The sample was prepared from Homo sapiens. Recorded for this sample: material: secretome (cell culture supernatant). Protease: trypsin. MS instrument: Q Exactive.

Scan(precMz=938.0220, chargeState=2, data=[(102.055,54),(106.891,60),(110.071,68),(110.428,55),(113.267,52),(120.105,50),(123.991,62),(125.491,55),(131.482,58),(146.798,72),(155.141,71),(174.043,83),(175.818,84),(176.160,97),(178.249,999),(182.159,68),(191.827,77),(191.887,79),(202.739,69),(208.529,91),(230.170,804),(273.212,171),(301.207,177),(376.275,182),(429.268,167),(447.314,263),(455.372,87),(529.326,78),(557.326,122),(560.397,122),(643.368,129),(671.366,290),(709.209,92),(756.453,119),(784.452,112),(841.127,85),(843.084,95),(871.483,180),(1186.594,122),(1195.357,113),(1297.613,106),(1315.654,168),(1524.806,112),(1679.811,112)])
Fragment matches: {"tag ion": 230.170, "b4": 671.366, "y2": 447.314, "y1": 376.275, "b6": 871.483, "b1": 301.207, "a1": 273.212, "b9": 1315.654, "b2": 429.268, "a4": 643.368, "b8": 1186.594, "b3": 557.326, "y3": 560.397, "a5": 756.453, "b5": 784.452, "a3": 529.326, "Imm-E": 102.055}
ID: (tmt)-AQQNLSWEEIAK(tmt)
Posterior probability: 99%
Alternatives: nothing close
Mods: a TMT 6/10/11-plex tag on the N-terminus and a TMT 6/10/11-plex tag on K12 | Elemental formula: C78[13C]8H137N19[15N]2O25 | Monoisotopic mass: 1874.0304 Da | Matched intensity: 52% | Bonds covered: 10 of 11 | Protein: 2-methoxy-6-polyprenyl-1,4-benzoquinol methylase, mitochondrial (COQ5, Q5HYK3) | Protein positions: 142-153 | Taxon: Homo sapiens